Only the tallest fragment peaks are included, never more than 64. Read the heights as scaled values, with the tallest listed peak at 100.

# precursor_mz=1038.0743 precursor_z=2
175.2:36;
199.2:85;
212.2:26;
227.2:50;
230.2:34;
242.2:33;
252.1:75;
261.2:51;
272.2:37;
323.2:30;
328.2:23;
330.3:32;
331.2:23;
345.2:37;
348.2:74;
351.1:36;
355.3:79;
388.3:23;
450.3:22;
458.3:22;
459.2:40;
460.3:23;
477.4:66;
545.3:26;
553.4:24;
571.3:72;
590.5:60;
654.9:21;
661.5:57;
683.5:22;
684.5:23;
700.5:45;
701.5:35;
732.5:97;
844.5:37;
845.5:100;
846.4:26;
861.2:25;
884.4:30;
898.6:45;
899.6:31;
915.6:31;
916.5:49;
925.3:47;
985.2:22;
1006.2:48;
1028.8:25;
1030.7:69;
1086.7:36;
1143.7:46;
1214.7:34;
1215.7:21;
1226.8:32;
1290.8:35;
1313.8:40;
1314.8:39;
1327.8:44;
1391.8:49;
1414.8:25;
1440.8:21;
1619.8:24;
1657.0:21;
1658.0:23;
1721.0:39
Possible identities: {"IIQTDLTM(ox)LK(cam)LAALESNK": "90%"}
Modifications: oxidation on M8 and carbamidomethylation on K10
Chemical formula: C90H159N23O30S
Precursor error: -0.2 ppm
Cleavages seen: 15 of 17
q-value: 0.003
Protein: Serine/threonine-protein kinase tousled-like 1 (TLK1, Q9UKI8)
Taxon: Homo sapiens
Annotated peaks: 261.2 y2, 348.2 y3, 477.4 y4, 590.5 y5, 661.5 y6, 732.5 y7, 845.5 y8, 1030.7 y9, 1143.7 y10, 1290.8 y11, 1391.8 y12, 1619.8 y14, 1721.0 y15, 861.2 y15++, 925.3 y16++, 227.2 b2, 355.3 b3, 571.3 b5, 684.5 b6, 1414.8 b12, 553.4 b5-H2O, 199.2 a2, 846.4 y8 iso1

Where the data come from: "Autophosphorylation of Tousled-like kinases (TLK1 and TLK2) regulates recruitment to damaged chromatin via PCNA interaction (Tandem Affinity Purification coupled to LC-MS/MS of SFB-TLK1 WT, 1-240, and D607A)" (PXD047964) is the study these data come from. The sample was prepared from Homo sapiens. Sample details: strain: HEK293T; material: cells; treatment: tandem affinity purification with SFB-TLK1 bait; extract: streptavidin and S-protein affinity purified complexes. The peptides result from digestion with trypsin. Run on Orbitrap Fusion Lumos. Expect fragment mass errors of up to 0.5 m/z.